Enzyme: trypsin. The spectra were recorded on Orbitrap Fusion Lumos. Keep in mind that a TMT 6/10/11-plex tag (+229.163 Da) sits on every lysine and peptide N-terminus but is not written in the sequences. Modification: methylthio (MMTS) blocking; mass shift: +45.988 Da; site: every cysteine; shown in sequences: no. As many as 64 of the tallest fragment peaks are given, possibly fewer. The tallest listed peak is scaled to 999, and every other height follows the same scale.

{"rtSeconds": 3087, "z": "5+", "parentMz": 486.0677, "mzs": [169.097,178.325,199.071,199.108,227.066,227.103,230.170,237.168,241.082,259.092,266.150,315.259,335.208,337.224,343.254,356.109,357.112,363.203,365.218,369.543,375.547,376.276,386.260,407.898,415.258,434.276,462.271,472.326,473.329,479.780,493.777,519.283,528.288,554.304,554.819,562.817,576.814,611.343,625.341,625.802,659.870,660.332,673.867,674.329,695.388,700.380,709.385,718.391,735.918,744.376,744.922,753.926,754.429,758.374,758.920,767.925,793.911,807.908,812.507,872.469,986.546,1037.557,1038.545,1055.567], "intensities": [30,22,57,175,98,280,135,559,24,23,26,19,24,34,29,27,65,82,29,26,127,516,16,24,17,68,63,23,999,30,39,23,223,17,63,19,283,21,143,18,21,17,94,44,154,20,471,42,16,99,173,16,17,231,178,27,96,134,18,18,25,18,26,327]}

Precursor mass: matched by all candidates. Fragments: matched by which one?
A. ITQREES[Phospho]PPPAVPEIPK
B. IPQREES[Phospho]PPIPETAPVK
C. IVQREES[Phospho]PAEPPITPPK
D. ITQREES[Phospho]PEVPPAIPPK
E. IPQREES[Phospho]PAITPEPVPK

Answer: A
How many b and y ions does each candidate match? 11 for A, 2 for B, 5 for C, 7 for D and 4 for E.

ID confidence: high
Fragment matches:
169.097  int. PA
199.108  int. PE-CO
227.103  int. PE
230.170  cleaved tag
237.168  y2++
241.082  int. EE-H2O
259.092  int. EE
266.150  int. PPA
315.259  a1
343.254  b1
363.203  int. PPPA
365.218  int. PPAV
376.276  y1
462.271  int. PPPAV
473.329  y2
493.777  b6++
528.288  b7-H3PO4++
576.814  b8-H3PO4++
625.341  b9-H3PO4++
625.802  b8++
673.867  b10-H3PO4++
674.329  b9++
709.385  b11-H3PO4++
758.374  b11++
758.920  b12-H3PO4++
807.908  b12++
812.507  y5
986.546  b6
1055.567  b7-H3PO4